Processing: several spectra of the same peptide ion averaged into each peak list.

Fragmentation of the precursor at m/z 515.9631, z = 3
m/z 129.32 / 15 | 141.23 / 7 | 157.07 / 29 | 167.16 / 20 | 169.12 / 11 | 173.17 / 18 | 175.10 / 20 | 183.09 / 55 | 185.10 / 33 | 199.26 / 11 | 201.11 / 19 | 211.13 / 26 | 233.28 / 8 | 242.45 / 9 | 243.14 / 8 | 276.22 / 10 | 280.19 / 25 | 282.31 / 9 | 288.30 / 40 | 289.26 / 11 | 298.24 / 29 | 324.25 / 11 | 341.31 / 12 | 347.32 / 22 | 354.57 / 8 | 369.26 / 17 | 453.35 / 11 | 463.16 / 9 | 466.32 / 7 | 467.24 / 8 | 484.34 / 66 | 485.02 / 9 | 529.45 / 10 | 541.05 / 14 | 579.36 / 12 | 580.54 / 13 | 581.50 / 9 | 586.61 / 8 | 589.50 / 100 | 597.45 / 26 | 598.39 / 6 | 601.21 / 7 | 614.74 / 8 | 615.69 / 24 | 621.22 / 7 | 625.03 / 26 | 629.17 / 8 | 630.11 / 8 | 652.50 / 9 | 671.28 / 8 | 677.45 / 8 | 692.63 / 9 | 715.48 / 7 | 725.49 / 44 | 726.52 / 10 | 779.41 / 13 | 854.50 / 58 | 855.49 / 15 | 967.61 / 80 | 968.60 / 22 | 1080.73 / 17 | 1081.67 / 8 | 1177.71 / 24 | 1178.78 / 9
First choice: PSLAPILEQLHATR
Estimated confidence: near certain
Elemental formula: C69H116N20O20
Bond coverage: 12 of 13
Identified fragments: y10^2 at 589.50; y8 at 967.61; y4 at 484.34; y7 at 854.50; y6 at 725.49; b2 at 185.10; b3 at 298.24; y11^2 at 625.03; y5 at 597.45; b3-H2O at 280.19; y10 at 1177.71; y8+i at 968.60; y3 at 347.32; y1 at 175.10; b2-H2O at 167.16; y9 at 1080.73; b4 at 369.26; y7+i at 855.49; y9^2 at 541.05; b6 or y5-H2O at 579.36; a4 at 341.31; y2 at 276.22; y6+i at 726.52; y10+i at 1178.78; b7 at 692.63; y9+i at 1081.67; b13-H2O^2 at 677.45; y4-NH3 at 467.24; y5+i at 598.39

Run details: The sample material stems from Zea mays. The technique used to fragment the peptides was HCD. MS2 resolution: low (0.5 m/z tolerance).